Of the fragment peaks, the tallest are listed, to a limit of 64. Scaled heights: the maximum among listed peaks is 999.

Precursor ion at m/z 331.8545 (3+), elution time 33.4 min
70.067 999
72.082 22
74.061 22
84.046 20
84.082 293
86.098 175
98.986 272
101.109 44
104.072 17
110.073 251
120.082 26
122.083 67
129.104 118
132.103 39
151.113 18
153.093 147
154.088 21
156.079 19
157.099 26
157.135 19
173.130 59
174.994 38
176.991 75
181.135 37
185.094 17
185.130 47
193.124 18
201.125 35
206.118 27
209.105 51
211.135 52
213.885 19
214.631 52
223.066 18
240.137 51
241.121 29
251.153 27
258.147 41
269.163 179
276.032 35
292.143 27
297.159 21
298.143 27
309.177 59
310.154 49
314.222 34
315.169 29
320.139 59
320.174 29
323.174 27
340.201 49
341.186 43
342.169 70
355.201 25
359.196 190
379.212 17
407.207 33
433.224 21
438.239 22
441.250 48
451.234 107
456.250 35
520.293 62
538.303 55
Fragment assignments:
70.07  imm. P
74.06  imm. T
84.05  imm. E-H2O
84.08  imm. K-NH3
86.10  imm. L/I
101.11  a(1)
110.07  imm. H
132.10  y(1)
209.11  int AH
240.14  b(2)-H2O
241.12  b(2)-NH3
251.15  y(2)-H2O
258.15  b(2)
269.16  y(2)
292.14  int TAH-H2O
309.18  y(6)-H2O(2+)
310.15  int TAH
340.20  y(3)
341.19  b(3)-H2O
342.17  b(3)-NH3
359.20  b(3)
407.21  int PTAH
433.22  y(8)(2+)
438.24  b(4)-H2O
441.25  y(4)
456.25  b(4)
520.29  y(5)-H2O
538.30  y(5)
Best match: KETPPTAHL [99%]
PTMs: none
Theoretical neutral mass: 992.5291 Da
Mass error: +12.6 ppm
Source protein: Ankyrin repeat and KH domain-containing protein 1 (ANKHD1, Q8IWZ3)
Protein positions: 1551-1559
Species: Homo sapiens
Observed mass: 992.542 Da
Order taken from the database: none

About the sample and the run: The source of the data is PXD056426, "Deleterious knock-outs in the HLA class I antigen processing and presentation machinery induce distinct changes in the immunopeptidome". Material from Homo sapiens was analysed. Experimental condition: strain: HAP1; material: cultured cells; extract: HLA class I immunopeptides (W6/32 immunoprecipitation). No protease digestion was performed before the peptides were measured. Run on Q Exactive HF, fragmented with HCD.